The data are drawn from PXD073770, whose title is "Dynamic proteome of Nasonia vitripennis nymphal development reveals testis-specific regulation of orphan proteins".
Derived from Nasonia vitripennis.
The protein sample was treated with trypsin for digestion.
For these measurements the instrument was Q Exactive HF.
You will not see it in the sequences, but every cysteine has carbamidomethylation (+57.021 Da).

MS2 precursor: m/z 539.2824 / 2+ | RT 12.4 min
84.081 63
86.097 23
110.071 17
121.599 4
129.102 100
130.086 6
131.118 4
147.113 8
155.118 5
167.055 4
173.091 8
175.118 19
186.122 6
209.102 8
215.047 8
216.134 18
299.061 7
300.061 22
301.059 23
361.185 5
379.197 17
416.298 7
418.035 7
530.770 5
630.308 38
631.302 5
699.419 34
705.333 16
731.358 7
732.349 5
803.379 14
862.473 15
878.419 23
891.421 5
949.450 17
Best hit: KAFTPEQEK
Confidence: almost certain, 99%
Other possibilities: none
PTMs: none | Molecular formula: C48H76N12O16 | Theoretical neutral mass: 1076.5502 Da | Error: +0.0 ppm | Bond coverage: 5 of 8 | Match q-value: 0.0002 | Protein: ATP synthase subunit b (100124008, A0A7M6UW33) | Protein's organism: Nasonia vitripennis | Neutral mass: 1076.550 Da | Residues the ladder does not order: P5-E8
Identified fragments:
84.08 → imm(K-NH3)
129.10 → y1-H2O
130.09 → y1-NH3
147.11 → y1
530.77 → precursor-NH3++
630.31 → y5
731.36 → y6
878.42 → y7
949.45 → y8